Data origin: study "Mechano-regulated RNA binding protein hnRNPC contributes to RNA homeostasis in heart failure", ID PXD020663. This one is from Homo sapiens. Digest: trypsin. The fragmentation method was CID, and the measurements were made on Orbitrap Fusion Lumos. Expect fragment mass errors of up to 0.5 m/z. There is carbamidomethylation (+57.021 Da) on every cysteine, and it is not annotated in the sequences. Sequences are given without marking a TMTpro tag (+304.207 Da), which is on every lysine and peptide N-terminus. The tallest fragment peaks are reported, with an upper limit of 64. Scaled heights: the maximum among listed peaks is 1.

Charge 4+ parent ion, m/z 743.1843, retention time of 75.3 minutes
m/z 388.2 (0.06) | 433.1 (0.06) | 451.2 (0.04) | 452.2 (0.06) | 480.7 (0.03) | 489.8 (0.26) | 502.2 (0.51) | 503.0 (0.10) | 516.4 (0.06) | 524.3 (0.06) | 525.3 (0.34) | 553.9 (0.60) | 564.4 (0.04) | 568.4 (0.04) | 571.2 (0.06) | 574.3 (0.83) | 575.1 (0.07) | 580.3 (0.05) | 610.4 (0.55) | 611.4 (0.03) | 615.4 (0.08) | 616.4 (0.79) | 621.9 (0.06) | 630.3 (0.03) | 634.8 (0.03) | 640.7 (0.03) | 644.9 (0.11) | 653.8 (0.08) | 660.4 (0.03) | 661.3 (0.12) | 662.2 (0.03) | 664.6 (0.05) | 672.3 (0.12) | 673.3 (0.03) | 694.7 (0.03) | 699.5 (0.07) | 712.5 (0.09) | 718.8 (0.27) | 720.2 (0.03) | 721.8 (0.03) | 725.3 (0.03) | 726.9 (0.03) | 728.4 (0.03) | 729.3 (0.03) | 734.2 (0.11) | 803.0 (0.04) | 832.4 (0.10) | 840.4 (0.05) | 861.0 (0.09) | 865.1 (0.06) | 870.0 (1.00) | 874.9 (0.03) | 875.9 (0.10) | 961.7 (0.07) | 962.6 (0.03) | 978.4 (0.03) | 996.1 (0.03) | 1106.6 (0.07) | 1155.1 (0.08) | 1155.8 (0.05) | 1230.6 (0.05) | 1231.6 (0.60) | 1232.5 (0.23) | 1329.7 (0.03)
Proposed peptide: VFAENLAGLSKPSPSSDPIK - confident
Mods: only the fixed ones
Elemental formula: C116[13C]21H224N26[15N]6O39
Monoisotopic mass: 2968.7055 Da
Mass error: +0.9 ppm
Bond coverage: 10 of 19
Protein match: Titin (TTN, Q8WZ42)
Species: Homo sapiens
Residues the ladder does not order: V1-L6, P12-S13, P14-D17
Interpreted peaks: 451.2: y1+ | 564.4: y2+ | 661.3: y3+ | 524.3: y7++ | 1231.6: y9+ | 832.4: y10++ | 875.9: y11++ | 978.4: b6+ | 489.8: b6++ | 525.3: b7++ | 1106.6: b8+ | 553.9: b8++ | 610.4: b9++ | 653.8: b10++ | 870.0: b11++ | 1155.1: b17++ | 644.9: b10-H2O++ | 861.0: b11-H2O++ | 662.2: y3+ 13C | 1232.5: y9+ 13C